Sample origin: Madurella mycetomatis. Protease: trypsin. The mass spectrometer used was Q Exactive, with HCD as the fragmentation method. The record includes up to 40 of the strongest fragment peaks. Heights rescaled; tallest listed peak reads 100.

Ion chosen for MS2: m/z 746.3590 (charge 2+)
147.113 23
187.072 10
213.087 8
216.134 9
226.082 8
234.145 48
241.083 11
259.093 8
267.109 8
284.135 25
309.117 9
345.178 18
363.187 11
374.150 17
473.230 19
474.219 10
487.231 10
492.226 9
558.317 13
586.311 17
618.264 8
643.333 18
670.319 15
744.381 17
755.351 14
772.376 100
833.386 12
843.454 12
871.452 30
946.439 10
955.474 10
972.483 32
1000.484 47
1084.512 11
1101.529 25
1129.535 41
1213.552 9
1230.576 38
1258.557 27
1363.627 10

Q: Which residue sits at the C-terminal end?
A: It is lysine (K).

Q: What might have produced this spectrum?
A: {"RNAMLGEVEEESK": "99%"}

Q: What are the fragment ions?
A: {"147.113": "y1", "187.072": "int. GE", "216.134": "y2-H2O", "234.145": "y2", "241.083": "int. EE-H2O", "259.093": "int. EE", "345.178": "y3-H2O", "363.187": "y3", "473.230": "b4", "474.219": "y4-H2O", "492.226": "y4", "558.317": "a5", "586.311": "b5", "643.333": "b6", "744.381": "a7", "755.351": "b7-NH3", "772.376": "b7", "843.454": "a8", "871.452": "b8", "1000.484": "b9", "1101.529": "a10", "1129.535": "b10", "1230.576": "a11", "1258.557": "b11"}